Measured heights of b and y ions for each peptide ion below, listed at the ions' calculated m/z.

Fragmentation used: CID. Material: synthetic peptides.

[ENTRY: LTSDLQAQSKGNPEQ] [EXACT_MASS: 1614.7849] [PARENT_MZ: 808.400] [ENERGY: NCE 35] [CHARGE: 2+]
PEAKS
m/z: 373.172, rel_int: 470, ann: y3
m/z: 417.198, rel_int: 30, ann: b4
m/z: 487.215, rel_int: 20, ann: y4
m/z: 530.282, rel_int: 60, ann: b5
m/z: 544.236, rel_int: 50, ann: y5
m/z: 600.304, rel_int: 20, ann: y11²⁺
m/z: 622.318, rel_int: 60, ann: b12²⁺
m/z: 658.341, rel_int: 110, ann: b6
m/z: 670.844, rel_int: 50, ann: b13²⁺
m/z: 672.331, rel_int: 120, ann: y6
m/z: 701.334, rel_int: 90, ann: y13²⁺
m/z: 729.378, rel_int: 90, ann: b7
m/z: 735.365, rel_int: 340, ann: b14²⁺
m/z: 751.858, rel_int: 10, ann: y14²⁺
m/z: 759.363, rel_int: 250, ann: y7
m/z: 857.436, rel_int: 90, ann: b8
m/z: 887.422, rel_int: 150, ann: y8
m/z: 944.468, rel_int: 40, ann: b9
m/z: 958.459, rel_int: 320, ann: y9
m/z: 1072.563, rel_int: 100, ann: b10
m/z: 1086.517, rel_int: 150, ann: y10
m/z: 1129.585, rel_int: 50, ann: b11
m/z: 1199.601, rel_int: 50, ann: y11
m/z: 1243.628, rel_int: 999, ann: b12
m/z: 1314.628, rel_int: 10, ann: y12
m/z: 1401.661, rel_int: 20, ann: y13
m/z: 1469.723, rel_int: 70, ann: b14

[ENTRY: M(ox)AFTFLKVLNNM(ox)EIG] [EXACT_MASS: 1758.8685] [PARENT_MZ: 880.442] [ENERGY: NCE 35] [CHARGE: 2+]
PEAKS
m/z: 366.148, rel_int: 40, ann: b3
m/z: 465.201, rel_int: 30, ann: y4
m/z: 467.196, rel_int: 20, ann: b4
m/z: 579.244, rel_int: 80, ann: y5
m/z: 614.264, rel_int: 50, ann: b5
m/z: 693.287, rel_int: 290, ann: y6
m/z: 721.862, rel_int: 100, ann: b12²⁺
m/z: 727.348, rel_int: 190, ann: b6
m/z: 771.405, rel_int: 30, ann: y13²⁺
m/z: 786.383, rel_int: 919, ann: b13²⁺
m/z: 806.371, rel_int: 150, ann: y7
m/z: 842.925, rel_int: 999, ann: b14²⁺
m/z: 855.443, rel_int: 110, ann: b7
m/z: 905.440, rel_int: 80, ann: y8
m/z: 954.512, rel_int: 220, ann: b8
m/z: 1033.535, rel_int: 140, ann: y9
m/z: 1067.596, rel_int: 799, ann: b9
m/z: 1146.619, rel_int: 90, ann: y10
m/z: 1181.639, rel_int: 170, ann: b10
m/z: 1293.687, rel_int: 50, ann: y11
m/z: 1295.682, rel_int: 90, ann: b11
m/z: 1394.735, rel_int: 60, ann: y12
m/z: 1442.717, rel_int: 30, ann: b12
m/z: 1541.803, rel_int: 20, ann: y13
m/z: 1571.760, rel_int: 10, ann: b13

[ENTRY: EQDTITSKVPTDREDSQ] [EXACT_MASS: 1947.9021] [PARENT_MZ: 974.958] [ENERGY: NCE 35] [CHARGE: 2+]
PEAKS
m/z: 474.183, rel_int: 10, ann: b4
m/z: 587.267, rel_int: 40, ann: b5
m/z: 634.279, rel_int: 210, ann: y5
m/z: 688.315, rel_int: 30, ann: b6
m/z: 736.373, rel_int: 20, ann: b13²⁺
m/z: 738.370, rel_int: 50, ann: y13²⁺
m/z: 749.306, rel_int: 20, ann: y6
m/z: 775.347, rel_int: 30, ann: b7
m/z: 788.894, rel_int: 250, ann: y14²⁺
m/z: 800.894, rel_int: 50, ann: b14²⁺
m/z: 846.408, rel_int: 140, ann: y15²⁺
m/z: 850.354, rel_int: 20, ann: y7
m/z: 858.408, rel_int: 549, ann: b15²⁺
m/z: 901.924, rel_int: 80, ann: b16²⁺
m/z: 903.442, rel_int: 60, ann: b8
m/z: 910.437, rel_int: 80, ann: y16²⁺
m/z: 947.406, rel_int: 999, ann: y8
m/z: 1002.510, rel_int: 290, ann: b9
m/z: 1046.475, rel_int: 330, ann: y9
m/z: 1174.570, rel_int: 100, ann: y10
m/z: 1261.602, rel_int: 150, ann: y11
m/z: 1315.638, rel_int: 110, ann: b12
m/z: 1362.650, rel_int: 200, ann: y12
m/z: 1475.734, rel_int: 30, ann: y13

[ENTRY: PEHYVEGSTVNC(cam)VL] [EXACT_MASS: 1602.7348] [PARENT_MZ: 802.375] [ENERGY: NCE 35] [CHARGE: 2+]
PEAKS
m/z: 231.170, rel_int: 10, ann: y2
m/z: 364.162, rel_int: 40, ann: b3
m/z: 391.201, rel_int: 60, ann: y3
m/z: 406.682, rel_int: 20, ann: b7²⁺
m/z: 500.722, rel_int: 30, ann: b9²⁺
m/z: 505.244, rel_int: 140, ann: y4
m/z: 527.225, rel_int: 150, ann: b4
m/z: 550.256, rel_int: 30, ann: b10²⁺
m/z: 604.312, rel_int: 100, ann: y5
m/z: 607.278, rel_int: 170, ann: b11²⁺
m/z: 626.293, rel_int: 480, ann: b5
m/z: 687.293, rel_int: 509, ann: b12²⁺
m/z: 689.327, rel_int: 90, ann: y12²⁺
m/z: 705.360, rel_int: 220, ann: y6
m/z: 736.827, rel_int: 999, ann: b13²⁺
m/z: 753.848, rel_int: 50, ann: y13²⁺
m/z: 755.336, rel_int: 500, ann: b6
m/z: 792.392, rel_int: 50, ann: y7
m/z: 812.357, rel_int: 120, ann: b7
m/z: 849.413, rel_int: 160, ann: y8
m/z: 899.389, rel_int: 280, ann: b8
m/z: 978.456, rel_int: 340, ann: y9
m/z: 1000.437, rel_int: 150, ann: b9
m/z: 1077.525, rel_int: 170, ann: y10
m/z: 1099.505, rel_int: 440, ann: b10
m/z: 1213.548, rel_int: 230, ann: b11
m/z: 1240.588, rel_int: 50, ann: y11
m/z: 1373.579, rel_int: 50, ann: b12

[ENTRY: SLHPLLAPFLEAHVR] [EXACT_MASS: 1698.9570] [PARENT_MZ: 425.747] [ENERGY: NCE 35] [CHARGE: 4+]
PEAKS
m/z: 241.645, rel_int: 30, ann: y4²⁺
m/z: 274.187, rel_int: 10, ann: y2
m/z: 323.515, rel_int: 999, ann: y8³⁺
m/z: 331.205, rel_int: 60, ann: b6²⁺
m/z: 338.182, rel_int: 10, ann: b3
m/z: 347.194, rel_int: 180, ann: y9³⁺
m/z: 362.709, rel_int: 40, ann: y6²⁺
m/z: 366.724, rel_int: 470, ann: b7²⁺
m/z: 411.246, rel_int: 20, ann: y3
m/z: 415.250, rel_int: 20, ann: b8²⁺
m/z: 436.243, rel_int: 60, ann: y7²⁺
m/z: 454.935, rel_int: 40, ann: y12³⁺
m/z: 484.769, rel_int: 939, ann: y8²⁺
m/z: 500.621, rel_int: 60, ann: y13³⁺
m/z: 520.288, rel_int: 150, ann: y9²⁺
m/z: 538.316, rel_int: 20, ann: y14³⁺
m/z: 545.326, rel_int: 10, ann: b10²⁺
m/z: 548.319, rel_int: 30, ann: b5
m/z: 576.830, rel_int: 50, ann: y10²⁺
m/z: 611.326, rel_int: 20, ann: y5
m/z: 661.403, rel_int: 130, ann: b6
m/z: 724.410, rel_int: 20, ann: y6
m/z: 732.440, rel_int: 170, ann: b7

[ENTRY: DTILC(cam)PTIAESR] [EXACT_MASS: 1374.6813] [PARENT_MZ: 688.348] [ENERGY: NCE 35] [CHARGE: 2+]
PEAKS
m/z: 262.151, rel_int: 30, ann: y2
m/z: 330.166, rel_int: 90, ann: b3
m/z: 387.211, rel_int: 10, ann: y7²⁺
m/z: 391.194, rel_int: 30, ann: y3
m/z: 443.250, rel_int: 170, ann: b4
m/z: 462.231, rel_int: 90, ann: y4
m/z: 467.227, rel_int: 10, ann: y8²⁺
m/z: 523.769, rel_int: 30, ann: y9²⁺
m/z: 575.315, rel_int: 50, ann: y5
m/z: 580.311, rel_int: 90, ann: y10²⁺
m/z: 603.281, rel_int: 400, ann: b5
m/z: 630.834, rel_int: 20, ann: y11²⁺
m/z: 676.362, rel_int: 80, ann: y6
m/z: 773.415, rel_int: 999, ann: y7
m/z: 801.381, rel_int: 30, ann: b7
m/z: 914.465, rel_int: 40, ann: b8
m/z: 933.446, rel_int: 150, ann: y8
m/z: 985.502, rel_int: 20, ann: b9
m/z: 1046.530, rel_int: 50, ann: y9
m/z: 1114.545, rel_int: 20, ann: b10